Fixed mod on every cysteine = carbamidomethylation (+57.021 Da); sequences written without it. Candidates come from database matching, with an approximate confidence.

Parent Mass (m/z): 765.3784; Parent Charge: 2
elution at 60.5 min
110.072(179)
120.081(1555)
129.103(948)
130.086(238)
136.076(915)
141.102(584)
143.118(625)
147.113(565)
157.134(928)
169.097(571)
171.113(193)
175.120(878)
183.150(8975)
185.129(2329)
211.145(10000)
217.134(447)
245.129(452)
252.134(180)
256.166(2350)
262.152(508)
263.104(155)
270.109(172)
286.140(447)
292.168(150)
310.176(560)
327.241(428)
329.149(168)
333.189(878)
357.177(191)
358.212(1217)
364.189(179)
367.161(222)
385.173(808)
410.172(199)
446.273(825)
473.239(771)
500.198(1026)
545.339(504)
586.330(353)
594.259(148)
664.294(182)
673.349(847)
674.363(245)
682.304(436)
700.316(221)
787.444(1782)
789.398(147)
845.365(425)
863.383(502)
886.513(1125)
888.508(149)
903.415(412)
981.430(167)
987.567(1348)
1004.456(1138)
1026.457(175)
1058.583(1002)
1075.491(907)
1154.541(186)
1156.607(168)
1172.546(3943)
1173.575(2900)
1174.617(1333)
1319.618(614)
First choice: PLFPATDDSLYYK (confidence 0.99)
Chemical formula: C73H104N14O22
Calculated monoisotopic mass: 1528.7450 Da
Share of listed intensity explained: 61%
Backbone bonds with an ion: 10 of 12
Protein's organism: Homo sapiens
Precursor neutral mass: 1528.742 Da
Residues whose order the peaks leave open: P1-L2
Marked peaks:
imm. F 120.081
y1-H2O 129.103
y1-NH3 130.086
imm. Y 136.076
internal-PA-CO 141.102
y1 147.113
internal-PA 169.097
a2 183.150
b2 211.145
internal-FP-CO 217.134
internal-FP 245.129
y2-H2O 292.168
y2 310.176
b3 358.212
internal-SLY 364.189
internal-PATD 385.173
y3 473.239
internal-PATDD 500.198
y4 586.330
y5 673.349
y7 903.415
y8 1004.456
y9 1075.491
y10-H2O 1154.541
y10 1172.546
y11 1319.618

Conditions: The biological source of the sample is Homo sapiens. Ions fragmented via HCD.